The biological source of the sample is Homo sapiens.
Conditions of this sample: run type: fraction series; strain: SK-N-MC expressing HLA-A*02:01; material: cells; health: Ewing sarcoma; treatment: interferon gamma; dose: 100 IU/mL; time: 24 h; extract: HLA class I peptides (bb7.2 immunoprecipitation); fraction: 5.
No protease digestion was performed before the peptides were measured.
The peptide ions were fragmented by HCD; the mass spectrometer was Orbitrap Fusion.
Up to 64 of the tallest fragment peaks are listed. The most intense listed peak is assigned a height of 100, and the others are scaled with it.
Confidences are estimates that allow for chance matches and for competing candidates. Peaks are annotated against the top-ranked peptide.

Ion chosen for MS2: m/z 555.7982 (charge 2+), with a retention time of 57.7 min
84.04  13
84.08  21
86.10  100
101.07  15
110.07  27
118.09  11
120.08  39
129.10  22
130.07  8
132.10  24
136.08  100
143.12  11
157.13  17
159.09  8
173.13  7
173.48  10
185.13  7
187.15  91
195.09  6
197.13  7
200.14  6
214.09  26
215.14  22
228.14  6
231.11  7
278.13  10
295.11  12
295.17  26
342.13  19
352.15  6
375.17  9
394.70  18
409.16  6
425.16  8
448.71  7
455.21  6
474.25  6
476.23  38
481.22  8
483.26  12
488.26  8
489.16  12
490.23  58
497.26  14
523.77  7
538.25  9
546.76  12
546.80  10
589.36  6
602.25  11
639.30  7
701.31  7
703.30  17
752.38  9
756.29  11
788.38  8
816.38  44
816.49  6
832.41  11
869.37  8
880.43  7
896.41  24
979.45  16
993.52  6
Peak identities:
m/z 118.09: y1+
m/z 589.36: y5+
m/z 816.49: y7+
m/z 295.11: b2+
m/z 409.16: b3+
m/z 880.43: b7+
m/z 993.52: b8+
m/z 497.26: b8++
m/z 231.11: b2-CH4SO+
m/z 488.26: b8-H2O++
m/z 84.04: imm(E-H2O)
m/z 84.08: imm(K-NH3)
m/z 86.10: imm(L/I)
m/z 120.08: imm(F)
Candidates, best first:
1) FM[+15.9949]NIEKTLV, 98%
Modified residues: oxidation on M2
Theoretical neutral mass: 1109.5791 Da
Precursor error: +2.5 ppm
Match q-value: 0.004
From protein: SWI/SNF complex subunit SMARCC1 (SMARCC1, Q92922)
Residues whose order the peaks leave open: F1-M2, E5-T7